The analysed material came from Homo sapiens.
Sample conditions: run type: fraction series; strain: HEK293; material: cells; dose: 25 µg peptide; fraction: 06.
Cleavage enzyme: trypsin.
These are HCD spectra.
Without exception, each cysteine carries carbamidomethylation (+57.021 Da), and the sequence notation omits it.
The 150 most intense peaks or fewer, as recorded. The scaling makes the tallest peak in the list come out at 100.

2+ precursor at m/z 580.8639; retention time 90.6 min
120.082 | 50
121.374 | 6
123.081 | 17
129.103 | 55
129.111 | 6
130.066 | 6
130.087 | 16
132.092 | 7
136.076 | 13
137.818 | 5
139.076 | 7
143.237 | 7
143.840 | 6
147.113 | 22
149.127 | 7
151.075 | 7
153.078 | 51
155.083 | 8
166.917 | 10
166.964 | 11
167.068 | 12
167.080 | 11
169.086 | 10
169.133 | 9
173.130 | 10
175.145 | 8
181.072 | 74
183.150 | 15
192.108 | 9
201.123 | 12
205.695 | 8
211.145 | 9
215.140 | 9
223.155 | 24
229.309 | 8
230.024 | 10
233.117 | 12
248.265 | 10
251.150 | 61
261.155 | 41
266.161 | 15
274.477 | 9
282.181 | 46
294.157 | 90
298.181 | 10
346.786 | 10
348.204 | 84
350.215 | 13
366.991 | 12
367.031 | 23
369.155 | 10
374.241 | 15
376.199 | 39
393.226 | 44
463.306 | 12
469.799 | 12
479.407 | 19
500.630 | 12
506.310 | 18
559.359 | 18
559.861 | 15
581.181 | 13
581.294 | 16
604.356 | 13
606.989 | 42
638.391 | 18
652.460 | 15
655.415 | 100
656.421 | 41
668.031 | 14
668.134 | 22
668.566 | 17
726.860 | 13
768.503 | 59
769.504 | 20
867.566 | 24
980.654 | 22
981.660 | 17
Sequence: [Carbamyl]-HLVLPIALNK
Confidence in the match: confident
Mods: carbamylation on the N-terminus; Chemical formula: C54H93N15O13; Calculated monoisotopic mass: 1159.7077 Da; Explained intensity: 47%; Observed mass: 1159.713 Da
Matched peaks: 147.113: y1, 261.155: y2, 374.241: y3, 655.415: y6, 768.503: y7, 867.566: y8, 980.654: y9, 181.072: b1, 294.157: b2, 393.226: b3, 506.310: b4, 129.103: y1-H2O, 130.087: y1-NH3, 638.391: y6-NH3, 153.078: a1, 266.161: a2, 282.181: internal-PIA, 656.421: y6 isotope, 769.504: y7 isotope, 981.660: y9 isotope